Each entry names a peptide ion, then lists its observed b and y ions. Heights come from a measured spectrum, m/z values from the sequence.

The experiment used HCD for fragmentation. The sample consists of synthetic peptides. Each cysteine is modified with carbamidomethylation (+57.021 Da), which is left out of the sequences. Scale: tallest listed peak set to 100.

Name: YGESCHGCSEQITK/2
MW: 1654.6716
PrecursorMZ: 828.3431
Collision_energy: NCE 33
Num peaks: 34
147.1128 36 y1
221.0921 23 b2
248.1605 100 y2
350.1347 17 b3
361.2445 28 y3
437.1667 8 b4
489.3031 15 y4
519.6738 2 b9^2
530.2480 17 y9^2
584.1951 13 b10^2
597.1973 4 b5
610.2634 14 y10^2
618.3457 5 y5
648.2244 42 b11^2
653.7794 35 y11^2
704.7665 6 b12^2
705.3777 11 y6
718.3007 15 y12^2
734.2562 32 b6
746.8114 36 y13^2
755.2903 8 b13^2
791.2777 13 b7
865.4084 14 y7
922.4299 64 y8
951.3083 17 b8
1038.3403 8 b9
1059.4888 37 y9
1167.3829 33 b10
1219.5194 10 y10
1295.4415 58 b11
1306.5514 9 y11
1408.5256 30 b12
1435.5940 1 y12
1509.5734 6 b13

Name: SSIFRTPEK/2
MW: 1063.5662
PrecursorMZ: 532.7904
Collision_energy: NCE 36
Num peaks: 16
147.1128 39 y1
175.0713 25 b2
276.1554 4 y2
288.1554 4 b3
373.2082 19 y3
389.2163 5 y6^2
445.7584 16 y7^2
474.2558 7 y4
489.2744 15 y8^2
591.3250 15 b5
630.3569 23 y5
692.3726 16 b6
777.4254 100 y6
890.5094 62 y7
918.4680 34 b8
977.5414 7 y8

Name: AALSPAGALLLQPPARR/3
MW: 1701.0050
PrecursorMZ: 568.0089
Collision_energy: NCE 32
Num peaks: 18
143.0815 7 b2
175.1190 3 y1
256.1656 8 b3
298.6850 1 y5^2
343.1976 6 b4
419.2563 2 y7^2
475.7983 4 y8^2
532.3404 5 y9^2
567.8589 3 y10^2
596.3627 26 y5
631.8882 20 y12^2
680.4146 100 y13^2
723.9306 52 y14^2
724.4213 36 y6
764.4539 2 b16^2
780.4727 23 y15^2
815.9912 2 y16^2
837.5054 2 y7

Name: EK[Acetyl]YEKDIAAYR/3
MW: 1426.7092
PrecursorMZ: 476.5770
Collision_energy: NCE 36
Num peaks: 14
175.1190 29 y1
300.1554 10 b2
338.1823 19 y2
409.2194 56 y3
418.7349 6 y7^2
463.2187 8 b3
480.2565 100 y4
483.2562 1 y8^2
564.7878 2 y9^2
593.3406 34 y5
708.3675 34 y6
835.3832 6 b6
836.4625 12 y7
965.5051 5 y8

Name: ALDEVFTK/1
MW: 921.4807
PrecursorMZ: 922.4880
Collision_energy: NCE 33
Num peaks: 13
147.1128 54 y1
185.1284 17 b2
248.1605 39 y2
300.1554 58 b3
395.2289 100 y3
429.1980 94 b4
494.2973 29 y4
528.2664 37 b5
623.3399 20 y5
675.3348 10 b6
738.3668 15 y6
776.3825 10 b7
851.4509 6 y7

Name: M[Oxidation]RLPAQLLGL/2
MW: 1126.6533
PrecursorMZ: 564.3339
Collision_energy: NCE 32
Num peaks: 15
132.1019 10 y1
189.1234 18 y2
293.1625 8 b5^2
302.2074 9 y3
304.1438 3 b2
357.1918 48 b6^2
413.7338 31 b7^2
417.2278 8 b3
470.2758 2 b8^2
498.7866 1 b9^2
585.3177 22 b5
713.3763 100 b6
826.4604 81 b7
939.5444 11 b8
996.5659 8 b9

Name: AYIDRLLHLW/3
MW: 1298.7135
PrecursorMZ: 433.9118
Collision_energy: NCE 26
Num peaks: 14
205.0972 13 y1
235.1077 11 b2
318.1812 12 y2
341.2078 2 y5^2
419.2583 3 y6^2
455.2401 7 y3
476.7718 11 y7^2
491.7771 2 b8^2
533.3138 100 y8^2
568.3242 4 y4
614.8455 41 y9^2
681.4083 6 y5
845.4880 2 b7
952.5363 2 y7

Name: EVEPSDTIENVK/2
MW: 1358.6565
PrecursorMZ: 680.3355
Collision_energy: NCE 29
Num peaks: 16
147.1128 6 y1
229.1183 30 b2
246.1812 4 y2
358.1609 9 b3
360.2242 11 y3
453.2324 1 y8^2
489.2667 22 y4
501.7588 92 y9^2
566.2800 2 y10^2
602.3508 13 y5
703.3985 18 y6
758.3203 1 b7
818.4254 16 y7
905.4575 25 y8
1002.5102 100 y9
1131.5529 15 y10

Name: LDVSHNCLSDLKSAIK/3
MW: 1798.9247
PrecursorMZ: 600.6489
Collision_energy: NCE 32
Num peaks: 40
147.1128 53 y1
229.1183 71 b2
260.1969 17 y2
273.6841 4 y5^2
328.1867 9 b3
330.2262 40 y6^2
331.2340 10 y3
333.6639 2 b6^2
387.7396 5 y7^2
413.6793 20 b7^2
415.2187 2 b4
418.2660 50 y4
431.2556 12 y8^2
470.2213 3 b8^2
487.7977 4 y9^2
513.7373 3 b9^2
546.3610 33 y5
552.2776 10 b5
567.8130 4 y10^2
571.2507 8 b10^2
624.8345 21 y11^2
659.4450 28 y6
666.3206 13 b6
691.8403 3 b12^2
693.3639 63 y12^2
735.3563 16 b13^2
736.8799 93 y13^2
770.8749 18 b14^2
774.4720 32 y7
786.4141 72 y14^2
826.3512 38 b7
843.9276 100 y15^2
861.5040 72 y8
939.4353 11 b8
974.5881 14 y9
1026.4673 9 b9
1134.6188 12 y10
1141.4943 33 b10
1248.6616 20 y11
1254.5784 11 b11

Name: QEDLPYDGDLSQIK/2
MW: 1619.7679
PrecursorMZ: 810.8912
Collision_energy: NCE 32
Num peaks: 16
147.1128 7 y1
258.1085 15 b2
260.1969 7 y2
373.1354 39 b3
388.2554 5 y3
475.2875 18 y4
486.2195 7 b4
568.2852 22 y10^2
588.3715 19 y5
703.3985 3 y6
760.4199 24 y7
875.4469 24 y8
1038.5103 19 y9
1135.5630 100 y10
1248.6471 6 y11
1363.6740 8 y12

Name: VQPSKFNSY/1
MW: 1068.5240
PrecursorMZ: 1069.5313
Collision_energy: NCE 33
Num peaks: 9
228.1343 28 b2
383.1561 2 y3
530.2245 3 y4
658.3195 24 y5
687.3824 18 b6
745.3515 12 y6
801.4254 6 b7
842.4043 100 y7
888.4574 4 b8

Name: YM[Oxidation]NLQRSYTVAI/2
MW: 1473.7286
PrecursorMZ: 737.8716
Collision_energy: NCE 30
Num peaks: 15
203.1390 94 y2
311.1060 31 b2
425.1489 25 b3
455.2160 19 b7^2
536.7477 31 b8^2
538.2330 12 b4
587.2715 100 b9^2
636.8057 31 b10^2
822.3927 25 b6
909.4247 25 b7
937.5101 19 y8
1072.4880 25 b8
1164.6372 38 y10
1173.5358 56 b9
1272.6041 100 b10

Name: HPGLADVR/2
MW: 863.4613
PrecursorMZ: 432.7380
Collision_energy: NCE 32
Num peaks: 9
175.1190 10 y1
235.1190 33 b2
274.1874 100 y2
364.2085 11 y7^2
389.2143 2 y3
460.2514 4 y4
591.2885 4 b6
630.3569 26 y6
727.4097 37 y7